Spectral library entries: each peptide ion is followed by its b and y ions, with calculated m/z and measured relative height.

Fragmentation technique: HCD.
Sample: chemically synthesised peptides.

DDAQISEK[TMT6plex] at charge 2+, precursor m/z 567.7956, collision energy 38
```text
(231.061 38.99) = b2
(302.098 26.00) = b3
(376.276 35.01) = y1
(430.157 14.00) = b4
(505.318 22.00) = y2
(592.350 100.00) = y3
(705.434 41.99) = y4
(833.493 4.00) = y5
```

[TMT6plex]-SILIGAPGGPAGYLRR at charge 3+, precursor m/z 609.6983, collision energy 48
```text
(175.119 50.00) = y1
(304.187 1.00) = y4^2
(317.202 62.01) = b1
(331.220 2.00) = y2
(332.698 1.00) = y5^2
(416.743 7.00) = y7^2
(430.286 100.00) = b2
(444.304 1.00) = y3
(445.254 5.00) = y8^2
(473.764 3.00) = y9^2
(522.291 9.00) = y10^2
(543.370 98.00) = b3
(586.320 1.00) = y12^2
(656.454 18.01) = b4
(664.389 2.00) = y5
(713.476 32.01) = b5
(735.426 2.00) = y6
(784.513 6.00) = b6
(832.479 1.00) = y7
(889.500 1.00) = y8
(946.522 2.00) = y9
(1043.574 1.00) = y10
```

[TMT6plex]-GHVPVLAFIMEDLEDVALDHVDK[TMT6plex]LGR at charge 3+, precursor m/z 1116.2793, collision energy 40
```text
(175.119 9.00) = y1
(232.140 4.00) = y2
(262.163 6.00) = b3^2
(287.192 18.01) = b1
(310.690 11.00) = b4^2
(351.745 8.00) = y4^2
(360.224 31.01) = b5^2
(416.766 29.00) = b6^2
(424.251 100.00) = b2
(452.284 43.99) = b7^2
(523.319 75.00) = b3
(525.819 11.00) = b8^2
(527.322 29.00) = y7^2
(582.361 3.00) = b9^2
(620.372 6.00) = b4
(702.482 37.99) = y4
(719.440 13.00) = b5
(726.430 6.00) = y11^2
(769.916 4.00) = b12^2
(817.509 7.00) = y5
(832.524 10.00) = b6
(903.561 17.00) = b7
(916.578 5.00) = y6
(1050.630 10.00) = b8
(1053.637 39.99) = y7
(1163.714 4.00) = b9
(1168.664 7.00) = y8
(1281.748 6.00) = y9
(1352.785 8.00) = y10
(1451.853 6.00) = y11
```

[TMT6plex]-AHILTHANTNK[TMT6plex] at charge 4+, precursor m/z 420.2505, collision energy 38
```text
(219.637 16.00) = b2^2
(276.179 10.00) = b3^2
(301.207 39.99) = b1
(301.518 5.00) = b6^3
(332.721 5.00) = b4^2
(363.212 6.00) = b8^3
(376.276 52.98) = y1
(383.245 6.00) = b5^2
(438.266 100.00) = b2
(451.774 13.00) = b6^2
(487.293 4.00) = b7^2
(490.319 31.01) = y2
(551.350 24.00) = b3
(591.366 11.00) = y3
(664.434 16.00) = b4
(705.409 11.00) = y4
(765.482 15.00) = b5
(776.446 9.00) = y5
```

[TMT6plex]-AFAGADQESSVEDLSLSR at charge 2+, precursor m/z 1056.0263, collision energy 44
```text
(175.119 42.99) = y1
(262.151 12.00) = y2
(301.207 100.00) = b1
(375.235 6.00) = y3
(448.276 56.01) = b2
(462.267 12.00) = y4
(519.313 34.01) = b3
(575.351 77.98) = y5
(576.334 40.99) = b4
(647.371 25.00) = b5
(690.378 14.00) = y6
(762.398 43.99) = b6
(819.421 4.00) = y7
(890.457 14.00) = b7
(918.489 3.00) = y8
(1005.521 3.00) = y9
(1019.500 11.00) = b8
(1092.553 7.00) = y10
(1106.532 4.00) = b9
(1193.564 3.00) = b10
(1221.596 2.00) = y11
(1349.654 6.00) = y12
```

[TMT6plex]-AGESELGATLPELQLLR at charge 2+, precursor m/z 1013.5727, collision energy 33
```text
(175.119 60.01) = y1
(288.203 8.00) = y2
(301.207 60.99) = b1
(358.229 15.00) = b2
(401.287 8.00) = y3
(487.271 83.01) = b3
(529.346 7.00) = y4
(574.303 31.01) = b4
(642.430 68.99) = y5
(703.346 100.00) = b5
(816.430 58.01) = b6
(868.525 91.02) = y7
(873.452 46.00) = b7
(944.489 45.00) = b8
(981.609 26.00) = y8
(1045.536 60.01) = b9
(1082.657 31.01) = y9
(1153.694 25.00) = y10
(1158.620 79.00) = b10
(1210.715 83.01) = y11
(1323.799 58.01) = y12
(1384.716 20.00) = b12
(1452.842 14.00) = y13
(1497.800 9.00) = b13
(1539.874 29.00) = y14
(1725.938 21.00) = y16
```

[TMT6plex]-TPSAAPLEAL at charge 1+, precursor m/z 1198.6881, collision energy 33
```text
(132.102 2.00) = y1
(331.218 58.01) = b1
(332.182 3.00) = y3
(515.303 16.00) = b3
(542.318 30.00) = y5
(586.340 62.99) = b4
(613.356 8.00) = y6
(657.377 100.00) = b5
(754.430 4.00) = b6
(867.514 10.00) = b7
(868.477 12.00) = y9
(996.556 18.99) = b8
(1067.593 9.00) = b9
```

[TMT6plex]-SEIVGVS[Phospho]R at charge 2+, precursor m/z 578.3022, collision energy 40
```text
(175.119 62.01) = y1
(317.202 25.00) = b1
(446.245 96.00) = b2
(559.329 100.00) = b3
(658.397 64.01) = b4
(715.419 56.01) = b5
(814.487 7.00) = b6
```

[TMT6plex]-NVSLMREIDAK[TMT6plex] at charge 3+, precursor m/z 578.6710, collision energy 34
```text
(376.276 23.07) = y1
(443.282 7.69) = b2
(447.313 69.24) = y2
(465.773 15.38) = b6^2
(530.314 15.38) = b3
(562.340 30.76) = y3
(643.398 23.07) = b4
(644.350 100.00) = b9^2
(646.366 7.69) = y9^2
(675.424 7.69) = y4
(695.900 7.69) = y10^2
(774.438 7.69) = b5
(804.466 15.38) = y5
```

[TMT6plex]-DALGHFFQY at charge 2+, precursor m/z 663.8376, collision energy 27
```text
(310.140 14.00) = y2
(345.197 2.00) = b1
(362.203 71.00) = b5^2
(416.234 2.00) = b2
(435.737 93.99) = b6^2
(457.208 8.00) = y3
(509.271 62.99) = b7^2
(529.318 6.00) = b3
(573.301 100.00) = b8^2
(586.340 15.00) = b4
(604.277 2.00) = y4
(723.399 27.00) = b5
(741.336 1.00) = y5
(798.357 1.00) = y6
(870.467 18.99) = b6
(1017.536 13.00) = b7
```